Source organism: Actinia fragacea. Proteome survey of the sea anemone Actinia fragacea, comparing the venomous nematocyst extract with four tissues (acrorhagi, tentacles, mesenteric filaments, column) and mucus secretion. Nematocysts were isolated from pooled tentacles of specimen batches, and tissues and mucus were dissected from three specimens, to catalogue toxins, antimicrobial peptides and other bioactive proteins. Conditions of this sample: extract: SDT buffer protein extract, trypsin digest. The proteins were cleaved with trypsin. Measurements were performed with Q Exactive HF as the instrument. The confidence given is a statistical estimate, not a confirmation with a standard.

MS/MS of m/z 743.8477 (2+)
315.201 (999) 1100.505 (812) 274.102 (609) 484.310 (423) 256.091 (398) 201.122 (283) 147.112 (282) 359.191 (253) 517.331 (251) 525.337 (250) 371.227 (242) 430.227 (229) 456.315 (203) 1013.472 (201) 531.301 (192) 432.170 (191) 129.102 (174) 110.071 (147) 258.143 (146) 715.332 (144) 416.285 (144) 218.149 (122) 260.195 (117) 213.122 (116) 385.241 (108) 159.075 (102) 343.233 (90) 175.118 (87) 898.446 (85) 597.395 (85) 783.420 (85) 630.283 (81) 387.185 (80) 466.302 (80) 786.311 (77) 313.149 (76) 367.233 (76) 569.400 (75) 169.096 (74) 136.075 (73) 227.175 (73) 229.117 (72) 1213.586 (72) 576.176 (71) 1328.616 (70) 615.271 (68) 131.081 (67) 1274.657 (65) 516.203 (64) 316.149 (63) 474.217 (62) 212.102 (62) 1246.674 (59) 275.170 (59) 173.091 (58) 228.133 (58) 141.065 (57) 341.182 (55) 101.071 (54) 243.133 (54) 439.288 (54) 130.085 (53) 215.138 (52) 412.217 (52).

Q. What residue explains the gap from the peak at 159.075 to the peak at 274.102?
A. With a residue mass of 115.027, aspartate (D) matches the gap of 115.027.

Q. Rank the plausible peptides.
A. ASDISDDEEPIPAK (prob. 99%)

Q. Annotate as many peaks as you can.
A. y1+ at 147.112, y2+ at 218.149, y3+ at 315.201, y5+ at 525.337, y7+ at 783.420, y8+ at 898.446, y9+ at 1013.472, y10+ at 1100.505, y11+ at 1213.586, y12+ at 1328.616, b2+ at 159.075, b3+ at 274.102, b4+ at 387.185, b5+ at 474.217, y1-H2O+ at 129.102, y1-NH3+ at 130.085, y2-NH3+ at 201.122, b2-H2O+ at 141.065, b3-H2O+ at 256.091, a2+ at 131.081, a4+ at 359.191, int. PA at 169.096, int. DI at 229.117, int. SDI at 316.149

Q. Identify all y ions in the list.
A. y1, y2, y3, y5, y7, y8, y9, y10, y11 and y12.